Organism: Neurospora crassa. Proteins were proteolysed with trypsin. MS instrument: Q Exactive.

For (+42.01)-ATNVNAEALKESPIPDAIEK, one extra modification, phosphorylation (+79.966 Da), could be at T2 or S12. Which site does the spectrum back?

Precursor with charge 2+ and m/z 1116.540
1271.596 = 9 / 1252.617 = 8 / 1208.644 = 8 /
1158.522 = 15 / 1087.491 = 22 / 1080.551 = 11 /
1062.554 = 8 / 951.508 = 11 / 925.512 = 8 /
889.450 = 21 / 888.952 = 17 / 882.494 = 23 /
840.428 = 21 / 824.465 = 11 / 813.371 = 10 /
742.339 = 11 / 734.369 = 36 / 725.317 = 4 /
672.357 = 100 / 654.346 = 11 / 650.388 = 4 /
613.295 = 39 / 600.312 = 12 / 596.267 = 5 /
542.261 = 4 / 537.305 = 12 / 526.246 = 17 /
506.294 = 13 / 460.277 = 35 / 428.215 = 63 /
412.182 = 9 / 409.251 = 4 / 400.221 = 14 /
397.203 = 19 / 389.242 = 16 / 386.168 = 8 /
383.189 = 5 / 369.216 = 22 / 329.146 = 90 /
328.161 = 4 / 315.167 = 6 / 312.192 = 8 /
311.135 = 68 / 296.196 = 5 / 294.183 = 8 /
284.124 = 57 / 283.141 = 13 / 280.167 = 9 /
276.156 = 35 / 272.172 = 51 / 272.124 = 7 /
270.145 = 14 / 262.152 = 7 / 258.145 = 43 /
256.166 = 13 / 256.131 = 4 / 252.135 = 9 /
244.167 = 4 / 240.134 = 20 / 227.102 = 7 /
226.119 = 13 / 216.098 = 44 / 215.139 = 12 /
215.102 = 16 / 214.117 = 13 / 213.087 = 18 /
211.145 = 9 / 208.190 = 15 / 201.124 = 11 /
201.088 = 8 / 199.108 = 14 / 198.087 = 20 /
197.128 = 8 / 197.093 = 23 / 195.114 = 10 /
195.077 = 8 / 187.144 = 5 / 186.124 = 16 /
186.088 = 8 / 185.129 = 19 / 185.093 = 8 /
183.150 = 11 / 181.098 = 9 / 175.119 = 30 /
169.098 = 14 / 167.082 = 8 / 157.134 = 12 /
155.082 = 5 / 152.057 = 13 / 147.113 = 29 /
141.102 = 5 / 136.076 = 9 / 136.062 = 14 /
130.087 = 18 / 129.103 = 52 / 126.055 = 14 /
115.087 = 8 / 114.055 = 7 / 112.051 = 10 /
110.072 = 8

S12 carries the modification: (+42.01)-ATNVNAEALKES(+79.97)PIPDAIEK. b3 at 329.146, b4 at 428.215 and b6 at 613.295 can be explained by S12 but not by T2.

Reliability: very strong, 99%
Matched peaks:
* 672.357 = y6
* 329.146 = b3
* 311.135 = b3-H2O
* 428.215 = b4
* 284.124 = int PDA
* 129.103 = y1-H2O
* 216.098 = int TN
* 258.145 = y2-H2O
* 613.295 = b6
* 276.156 = y2
* 460.277 = y4
* 147.113 = y1
* 882.494 = y8
* 197.093 = b2-H2O
* 198.087 = int TN-H2O
* 185.129 = int AL
* 213.087 = int PD
* 130.087 = y1-NH3
* 215.102 = b2
* 389.242 = y3
* 186.124 = int NV-CO
* 400.221 = a4
* 214.117 = int NV
* 157.134 = int AL-CO
* 742.339 = b7
* 951.508 = y9-H3PO4
* 183.150 = int PI-CO
* 654.346 = y6-H2O
* 1080.551 = y10-H3PO4
* 813.371 = b8
* 211.145 = int PI
* 201.088 = int AE
* 1252.617 = b12-H3PO4
* 186.088 = int NA
* 386.168 = int NAEA
* 185.093 = int PD-CO
* 1208.644 = y11-H3PO4
* 114.055 = b1
* 272.124 = int AEA
* 315.167 = int TNV
* 596.267 = b6-NH3
* 725.317 = b7-NH3
* 542.261 = b5
* 328.161 = int NVN